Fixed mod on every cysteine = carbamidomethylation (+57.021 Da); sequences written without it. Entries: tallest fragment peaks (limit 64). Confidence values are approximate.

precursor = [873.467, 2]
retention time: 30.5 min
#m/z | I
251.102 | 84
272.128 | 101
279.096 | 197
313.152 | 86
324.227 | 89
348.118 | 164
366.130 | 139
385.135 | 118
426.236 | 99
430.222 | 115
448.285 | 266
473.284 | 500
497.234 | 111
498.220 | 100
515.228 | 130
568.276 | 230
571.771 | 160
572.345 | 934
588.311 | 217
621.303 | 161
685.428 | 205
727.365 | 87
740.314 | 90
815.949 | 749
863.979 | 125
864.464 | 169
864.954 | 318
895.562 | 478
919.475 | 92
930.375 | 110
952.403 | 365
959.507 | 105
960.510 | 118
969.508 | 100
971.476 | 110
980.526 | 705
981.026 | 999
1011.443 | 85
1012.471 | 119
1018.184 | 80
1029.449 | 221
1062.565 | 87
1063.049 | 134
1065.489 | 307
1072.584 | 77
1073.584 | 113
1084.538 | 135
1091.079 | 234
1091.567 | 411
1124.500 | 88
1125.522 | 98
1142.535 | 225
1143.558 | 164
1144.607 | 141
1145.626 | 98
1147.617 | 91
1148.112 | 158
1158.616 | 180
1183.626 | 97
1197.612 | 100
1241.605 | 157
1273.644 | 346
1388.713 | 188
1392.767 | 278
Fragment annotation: y5 = 473.284, y6 +D = 588.311, y8(2+) +RD = 430.222, y15(2+) = 815.949, b10 = 1158.616, b11 +D = 1273.644, y10-NH3 = 1084.538, parent-H2O(2+) = 864.464, parent-NH3(2+) = 864.954
Putative peptide: DVGFLLIERDDALGGR - 90%
Modifications: none
Elemental formula: C76H124N22O25
Calculated mass: 1744.9108 Da
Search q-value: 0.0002
Stretches of unproven order: V2-E8, R9-D10, A12-R16

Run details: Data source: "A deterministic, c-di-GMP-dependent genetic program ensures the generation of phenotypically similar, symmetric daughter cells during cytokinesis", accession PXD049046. Source organism: Myxococcus xanthus. The sample: material: cells; treatment: biotin 100 µM and cephalexin 35 µg/ml; time: 4 h; medium: 1% CTT liquid medium; extract: streptavidin enrichment of biotinylated proteins, on-bead tryptic digest. The digestion used trypsin. Instrument used: Orbitrap Exploris 480. Fragmentation used: HCD.